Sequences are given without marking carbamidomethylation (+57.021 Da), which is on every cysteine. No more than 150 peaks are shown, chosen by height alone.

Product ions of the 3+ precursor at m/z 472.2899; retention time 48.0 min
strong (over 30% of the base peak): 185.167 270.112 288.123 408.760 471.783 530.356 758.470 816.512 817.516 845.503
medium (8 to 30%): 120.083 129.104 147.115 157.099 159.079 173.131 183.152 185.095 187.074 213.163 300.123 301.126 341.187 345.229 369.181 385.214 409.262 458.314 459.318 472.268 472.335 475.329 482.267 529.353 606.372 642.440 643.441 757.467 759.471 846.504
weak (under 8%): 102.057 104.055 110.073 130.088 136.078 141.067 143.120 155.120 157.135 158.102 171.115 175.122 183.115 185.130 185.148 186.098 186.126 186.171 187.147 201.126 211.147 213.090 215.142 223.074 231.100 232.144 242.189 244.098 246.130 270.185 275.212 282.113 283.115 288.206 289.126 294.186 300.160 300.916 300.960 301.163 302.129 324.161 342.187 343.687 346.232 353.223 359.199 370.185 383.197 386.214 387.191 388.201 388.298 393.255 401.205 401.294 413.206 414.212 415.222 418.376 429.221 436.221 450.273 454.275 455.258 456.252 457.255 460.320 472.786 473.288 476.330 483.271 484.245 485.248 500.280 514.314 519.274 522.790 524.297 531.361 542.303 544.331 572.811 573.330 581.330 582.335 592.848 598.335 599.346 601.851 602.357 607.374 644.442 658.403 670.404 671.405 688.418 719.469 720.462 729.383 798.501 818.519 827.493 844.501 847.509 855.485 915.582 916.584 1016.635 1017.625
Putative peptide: VLGETVPLMSLKK
Est. probability: 0.99
PTMs: none; Molecular formula: C64H115N15O18S; Calculated mass: 1413.8265 Da; Intensity explained: 38%; Bonds covered: 10 of 12; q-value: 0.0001; Measured neutral mass: 1413.848 Da
Matched peaks: imm E at 102.057, imm M at 104.055, y1-H2O at 129.104, y1-NH3 at 130.088, y1 at 147.115, a2 at 185.167, a2 isotope at 186.171, b2 at 213.163, a3 at 242.189, int(GET-H2O) at 270.112, b3 at 270.185, y2 at 275.212, int(GET) at 288.123, int(GET) isotope at 289.126, int(LGE) at 300.160, int(PLM) at 342.187, int(GETV) at 387.191, y3 at 388.298, y7++ at 408.760, y7++ isotope at 409.262, int(PLMS) at 429.221, y4 at 475.329, y4 isotope at 476.330, b5-H2O at 482.267, b5-H2O isotope at 483.271, b5 at 500.280, y11-H2O++ at 592.848, b6 at 599.346, y11++ at 601.851, y11++ isotope at 602.357, y5 at 606.372, y5 isotope at 607.374, int(PLMSLK) at 670.404, int(PLMSLK) isotope at 671.405, y7-H2O at 798.501, y7 at 816.512, y7 isotope at 817.516, y7 2nd isotope at 818.519, y8 at 915.582, y8 isotope at 916.584, y9 at 1016.635

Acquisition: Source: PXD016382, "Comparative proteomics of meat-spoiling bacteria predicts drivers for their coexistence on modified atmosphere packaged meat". The sample: material: bacterial cells; medium: meat simulation medium; time: exponential growth phase. Protein cleavage by trypsin. The measurements used Q Exactive HF-X as the mass spectrometer and HCD for fragmentation.